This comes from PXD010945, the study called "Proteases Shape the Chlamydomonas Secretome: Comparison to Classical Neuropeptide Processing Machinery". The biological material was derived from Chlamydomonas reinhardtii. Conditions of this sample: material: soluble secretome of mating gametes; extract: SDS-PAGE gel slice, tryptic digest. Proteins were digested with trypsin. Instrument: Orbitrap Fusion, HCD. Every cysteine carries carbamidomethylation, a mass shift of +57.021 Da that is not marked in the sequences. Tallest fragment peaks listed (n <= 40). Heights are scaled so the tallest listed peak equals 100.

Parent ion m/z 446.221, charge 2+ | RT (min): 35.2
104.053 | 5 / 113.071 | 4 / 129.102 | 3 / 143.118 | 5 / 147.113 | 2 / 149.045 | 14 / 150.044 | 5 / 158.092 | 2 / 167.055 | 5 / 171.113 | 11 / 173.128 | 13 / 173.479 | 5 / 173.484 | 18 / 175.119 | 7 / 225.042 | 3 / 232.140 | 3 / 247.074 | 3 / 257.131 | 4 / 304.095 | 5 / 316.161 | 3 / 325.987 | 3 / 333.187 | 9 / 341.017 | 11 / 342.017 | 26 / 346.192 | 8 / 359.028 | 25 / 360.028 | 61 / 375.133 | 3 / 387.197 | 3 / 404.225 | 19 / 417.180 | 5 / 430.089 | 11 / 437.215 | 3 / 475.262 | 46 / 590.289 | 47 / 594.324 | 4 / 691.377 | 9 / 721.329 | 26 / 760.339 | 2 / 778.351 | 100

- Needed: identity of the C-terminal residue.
  Arginine, written R.

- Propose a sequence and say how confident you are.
  IGMDAATGR, 99%

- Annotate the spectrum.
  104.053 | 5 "immonium M" / 113.071 | 4 "?" / 129.102 | 3 "?" / 143.118 | 5 "a2" / 147.113 | 2 "?" / 149.045 | 14 "?" / 150.044 | 5 "?" / 158.092 | 2 "y1-NH3" / 167.055 | 5 "?" / 171.113 | 11 "b2" / 173.128 | 13 "?" / 173.479 | 5 "?" / 173.484 | 18 "?" / 175.119 | 7 "y1" / 225.042 | 3 "?" / 232.140 | 3 "y2" / 247.074 | 3 "internal MD" / 257.131 | 4 "?" / 304.095 | 5 "internal GMD" / 316.161 | 3 "y3-NH3" / 325.987 | 3 "?" / 333.187 | 9 "y3" / 341.017 | 11 "?" / 342.017 | 26 "?" / 346.192 | 8 "?" / 359.028 | 25 "?" / 360.028 | 61 "?" / 375.133 | 3 "internal GMDA" / 387.197 | 3 "y4-NH3" / 404.225 | 19 "y4" / 417.180 | 5 "b4" / 430.089 | 11 "?" / 437.215 | 3 "precursor-H2O++" / 475.262 | 46 "y5" / 590.289 | 47 "y6" / 594.324 | 4 "?" / 691.377 | 9 "?" / 721.329 | 26 "y7" / 760.339 | 2 "y8-H2O" / 778.351 | 100 "y8"